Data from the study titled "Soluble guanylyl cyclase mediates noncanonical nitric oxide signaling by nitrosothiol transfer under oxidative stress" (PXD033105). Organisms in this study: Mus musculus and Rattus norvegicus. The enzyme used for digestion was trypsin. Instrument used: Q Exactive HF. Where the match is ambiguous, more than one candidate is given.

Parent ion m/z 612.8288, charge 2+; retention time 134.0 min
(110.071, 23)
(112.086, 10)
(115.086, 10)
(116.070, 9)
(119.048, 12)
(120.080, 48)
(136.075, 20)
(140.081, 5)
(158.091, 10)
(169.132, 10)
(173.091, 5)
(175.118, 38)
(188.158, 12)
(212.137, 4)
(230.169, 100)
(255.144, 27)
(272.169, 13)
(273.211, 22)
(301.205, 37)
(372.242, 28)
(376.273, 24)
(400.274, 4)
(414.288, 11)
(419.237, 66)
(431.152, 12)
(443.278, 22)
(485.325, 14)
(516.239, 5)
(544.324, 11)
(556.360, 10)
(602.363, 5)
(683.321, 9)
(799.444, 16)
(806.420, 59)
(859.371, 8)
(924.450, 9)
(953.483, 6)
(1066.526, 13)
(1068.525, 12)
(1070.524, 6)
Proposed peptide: [+229.1629]-AAATFDFPR
Probability: 99%
Modified residues: a TMT 6/10/11-plex tag on the N-terminus; Elemental formula: C54[13C]4H86N13[15N]O15; Monoisotopic mass: 1223.6502 Da; Error: -5.8 ppm; Backbone bonds with an ion: 7 of 8; Protein match: Deoxyribonuclease-1-like 1 (Dnase1l1, Q2QDE7); Neutral mass: 1223.643 Da; Order taken from the database: F5-D6
Annotated peaks:
| m/z | ion |
|---|---|
| 230.169 | tag ion |
| 419.237 | y3 |
| 806.420 | b6 |
| 120.080 | immonium F |
| 175.118 | y1 |
| 301.205 | b1 |
| 372.242 | b2 |
| 255.144 | y2-NH3 |
| 273.211 | a1 |
| 443.278 | b3 |
| 272.169 | y2 |
| 544.324 | b4 |
| 158.091 | y1-NH3 |
| 112.086 | immonium R-NH3 |
| 924.450 | y8 |
| 953.483 | b7 |
| 173.091 | AT internal |